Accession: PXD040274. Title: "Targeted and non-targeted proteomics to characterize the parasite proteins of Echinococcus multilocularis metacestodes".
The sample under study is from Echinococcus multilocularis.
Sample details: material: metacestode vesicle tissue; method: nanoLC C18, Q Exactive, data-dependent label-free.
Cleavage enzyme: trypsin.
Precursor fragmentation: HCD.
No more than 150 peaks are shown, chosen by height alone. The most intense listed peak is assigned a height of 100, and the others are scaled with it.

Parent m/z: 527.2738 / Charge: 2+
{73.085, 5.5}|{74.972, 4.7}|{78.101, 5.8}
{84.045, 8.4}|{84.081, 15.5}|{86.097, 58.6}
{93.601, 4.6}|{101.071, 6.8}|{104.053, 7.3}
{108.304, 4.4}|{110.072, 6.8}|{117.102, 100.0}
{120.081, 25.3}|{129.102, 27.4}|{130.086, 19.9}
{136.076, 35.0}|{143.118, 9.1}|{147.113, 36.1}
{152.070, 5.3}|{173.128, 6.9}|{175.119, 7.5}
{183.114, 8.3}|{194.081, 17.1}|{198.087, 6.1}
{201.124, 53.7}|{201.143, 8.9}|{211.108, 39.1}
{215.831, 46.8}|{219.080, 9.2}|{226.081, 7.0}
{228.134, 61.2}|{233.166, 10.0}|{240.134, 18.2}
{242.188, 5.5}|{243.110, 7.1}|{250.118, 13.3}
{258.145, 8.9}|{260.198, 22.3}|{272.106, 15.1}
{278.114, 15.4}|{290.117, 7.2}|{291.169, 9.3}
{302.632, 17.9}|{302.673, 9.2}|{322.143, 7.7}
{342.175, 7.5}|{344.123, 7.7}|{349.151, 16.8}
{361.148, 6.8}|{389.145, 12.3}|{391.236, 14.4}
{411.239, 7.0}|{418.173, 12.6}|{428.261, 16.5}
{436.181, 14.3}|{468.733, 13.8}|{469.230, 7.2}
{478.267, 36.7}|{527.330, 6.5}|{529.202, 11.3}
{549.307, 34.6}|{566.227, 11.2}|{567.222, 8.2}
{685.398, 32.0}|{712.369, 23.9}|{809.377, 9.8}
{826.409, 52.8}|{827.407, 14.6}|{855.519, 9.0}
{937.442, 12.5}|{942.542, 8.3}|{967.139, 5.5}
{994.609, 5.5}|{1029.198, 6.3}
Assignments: 147.113 -> y1 +K; 260.198 -> y2 +L; 391.236 -> y3 +M; 478.267 -> y4 +S; 549.307 -> y5 +A; 712.369 -> y6 +Y; 826.409 -> y7 +N; 228.134 -> b2 +VQ; 342.175 -> b3 +N; 129.102 -> y1-H2O; 130.086 -> y1-NH3; 242.188 -> y2-H2O; 809.377 -> y7-NH3; 937.442 -> y8-NH3; 468.733 -> y8-H2O++; 211.108 -> b2-NH3; 272.106 -> int. ASM-H2O; 290.117 -> int. ASM; 349.151 -> int. NYA; 436.181 -> int. NYAS; 84.045 -> imm Q-NH3; 84.081 -> imm K-NH3; 86.097 -> imm L/I; 101.071 -> imm Q; 104.053 -> imm M; 136.076 -> imm Y; 469.230 -> y8-H2O++ isotope; 827.407 -> y7 isotope
Peptide: VQNYASMLK
Assignment confidence: secure, 99%
Modifications: none | Formula: C46H76N12O14S | Monoisotopic mass: 1052.5325 Da | Precursor error: +0.6 ppm | Source protein: T-complex protein 1 subunit theta (EmuJ_000683800, A0A068YAT9) | Location: 8-16 | Species: Echinococcus multilocularis | Residues the ladder does not order: V1-Q2